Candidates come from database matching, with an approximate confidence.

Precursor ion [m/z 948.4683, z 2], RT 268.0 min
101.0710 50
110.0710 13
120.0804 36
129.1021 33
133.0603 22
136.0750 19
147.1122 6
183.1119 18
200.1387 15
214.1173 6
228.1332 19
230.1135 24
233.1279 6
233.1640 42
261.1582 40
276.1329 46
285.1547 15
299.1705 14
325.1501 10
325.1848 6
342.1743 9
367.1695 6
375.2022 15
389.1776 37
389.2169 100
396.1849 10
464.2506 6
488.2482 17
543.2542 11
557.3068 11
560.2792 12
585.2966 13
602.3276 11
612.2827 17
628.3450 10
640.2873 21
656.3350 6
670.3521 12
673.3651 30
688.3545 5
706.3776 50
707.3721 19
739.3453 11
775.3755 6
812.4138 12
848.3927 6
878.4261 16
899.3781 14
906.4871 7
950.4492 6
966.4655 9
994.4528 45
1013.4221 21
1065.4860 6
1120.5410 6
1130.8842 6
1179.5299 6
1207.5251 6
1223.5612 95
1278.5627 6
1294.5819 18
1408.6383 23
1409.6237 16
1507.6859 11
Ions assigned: 133.0603 = y1 +N; 230.1135 = y2 +P; 367.1695 = y3 +H; 640.2873 = y5 +C[Carbamidomethyl]L; 739.3453 = y6 +V; 899.3781 = y7 +C[Carbamidomethyl]; 1013.4221 = y8 +N; 1223.5612 = y10 +PI; 612.2827 = y10++; 1294.5819 = y11 +A; 1408.6383 = y12 +N; 1507.6859 = y13 +V; 261.1582 = b2 +IF; 389.2169 = b3 +Q; 602.3276 = b5 +VN; 673.3651 = b6 +A; 585.2966 = b5-NH3; 656.3350 = b6-NH3; 233.1640 = a2; 200.1387 = int(QV-CO); 214.1173 = int(VN); 228.1332 = int(QV); 276.1329 = int(FQ); 285.1547 = int(VNA); 325.1848 = int(PIN); 342.1743 = int(QVN); 375.2022 = int(FQV); 101.0710 = immonium Q; 110.0710 = immonium H; 120.0804 = immonium F
ID: IFQVNAPINC[Carbamidomethyl]VC[Carbamidomethyl]LHPN (confident)
Formula: C83H130N24O23S2
Calculated monoisotopic mass: 1894.9182 Da
Error: +2.0 ppm
Backbone bonds with an ion: 12 of 15
Protein: Target of rapamycin complex subunit LST8 (MLST8, Q9BVC4)
Residues: 124-139
Stretches of unproven order: I1-F2, P7-I8, C12-L13

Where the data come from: Biological source: Homo sapiens. The technique used to fragment the peptides was HCD.